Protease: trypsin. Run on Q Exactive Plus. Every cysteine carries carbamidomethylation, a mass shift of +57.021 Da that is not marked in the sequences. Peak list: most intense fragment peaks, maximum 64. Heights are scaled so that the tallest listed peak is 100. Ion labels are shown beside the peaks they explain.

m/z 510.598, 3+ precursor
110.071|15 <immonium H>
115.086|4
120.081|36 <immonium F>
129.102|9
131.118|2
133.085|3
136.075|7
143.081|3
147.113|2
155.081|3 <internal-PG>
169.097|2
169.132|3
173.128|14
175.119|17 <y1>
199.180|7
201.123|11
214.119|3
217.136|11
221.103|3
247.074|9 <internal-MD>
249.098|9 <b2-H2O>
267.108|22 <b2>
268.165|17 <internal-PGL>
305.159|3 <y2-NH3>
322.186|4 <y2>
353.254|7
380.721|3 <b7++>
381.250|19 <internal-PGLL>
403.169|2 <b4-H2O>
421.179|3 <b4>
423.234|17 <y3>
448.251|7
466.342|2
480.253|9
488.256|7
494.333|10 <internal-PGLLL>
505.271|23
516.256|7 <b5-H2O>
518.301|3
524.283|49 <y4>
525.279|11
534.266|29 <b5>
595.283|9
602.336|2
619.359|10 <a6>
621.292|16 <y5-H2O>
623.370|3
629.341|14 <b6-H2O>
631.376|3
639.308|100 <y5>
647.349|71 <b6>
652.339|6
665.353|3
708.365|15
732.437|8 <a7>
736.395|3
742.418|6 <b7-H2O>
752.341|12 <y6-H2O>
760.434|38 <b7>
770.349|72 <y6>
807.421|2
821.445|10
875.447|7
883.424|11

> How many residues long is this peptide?
13 residues in total.

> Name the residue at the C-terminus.
Arginine, symbol R.

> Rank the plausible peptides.
  EHPGLLLMDTTFR [99%]

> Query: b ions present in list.
b2, b4, b5, b6 and b7.

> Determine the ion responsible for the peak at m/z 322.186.
The peak at m/z 322.186 is the ion y2, which here means the last 2 residues (FR), charge 1+.